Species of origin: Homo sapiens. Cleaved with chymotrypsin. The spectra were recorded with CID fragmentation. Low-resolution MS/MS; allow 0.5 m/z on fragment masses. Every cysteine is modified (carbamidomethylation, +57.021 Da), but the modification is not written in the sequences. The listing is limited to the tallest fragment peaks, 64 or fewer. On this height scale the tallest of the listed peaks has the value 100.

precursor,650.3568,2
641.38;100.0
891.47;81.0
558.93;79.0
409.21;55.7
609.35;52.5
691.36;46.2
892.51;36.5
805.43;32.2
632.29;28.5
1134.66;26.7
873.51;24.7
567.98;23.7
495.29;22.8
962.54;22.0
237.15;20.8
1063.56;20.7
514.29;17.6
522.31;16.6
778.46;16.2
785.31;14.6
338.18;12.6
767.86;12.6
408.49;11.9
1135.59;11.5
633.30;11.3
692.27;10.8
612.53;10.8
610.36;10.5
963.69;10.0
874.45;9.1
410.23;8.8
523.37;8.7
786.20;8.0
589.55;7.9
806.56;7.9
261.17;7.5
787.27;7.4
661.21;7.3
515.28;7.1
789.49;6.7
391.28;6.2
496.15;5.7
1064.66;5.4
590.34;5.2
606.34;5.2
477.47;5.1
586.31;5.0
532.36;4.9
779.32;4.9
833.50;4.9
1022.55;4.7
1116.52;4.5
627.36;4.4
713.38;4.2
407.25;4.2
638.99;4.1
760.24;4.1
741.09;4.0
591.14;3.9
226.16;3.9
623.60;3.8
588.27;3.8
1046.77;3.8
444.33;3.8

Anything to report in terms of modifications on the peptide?
No.

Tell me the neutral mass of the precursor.
That works out to 1298.699 Da: (m/z − 1.00728) × 2.

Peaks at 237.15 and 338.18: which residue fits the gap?
The gap comes to 101.03. The residue that fits is threonine (T), residue mass 101.05.

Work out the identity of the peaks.
| m/z | ion |
|---|---|
| 237.15 | y2 |
| 261.17 | b2 |
| 338.18 | y3 |
| 409.21 | y4 |
| 410.23 | y4 isotope |
| 495.29 | b4 |
| 496.15 | b4 isotope |
| 522.31 | y5 |
| 609.35 | y6 |
| 610.36 | y6 isotope |
| 641.38 | p-H2O++ |
| 691.36 | b6 |
| 692.27 | b6 isotope |
| 778.46 | b7 |
| 779.32 | b7 isotope |
| 805.43 | y8 |
| 806.56 | y8 isotope |
| 873.51 | b8-H2O |
| 891.47 | b8 |
| 892.51 | y9 |
| 962.54 | b9 |
| 963.69 | b9 isotope |
| 1063.56 | b10 |
| 1064.66 | b10 isotope |
| 1134.66 | b11 |
| 1135.59 | b11 isotope |

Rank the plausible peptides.
IFFSPVSIATAF, 99%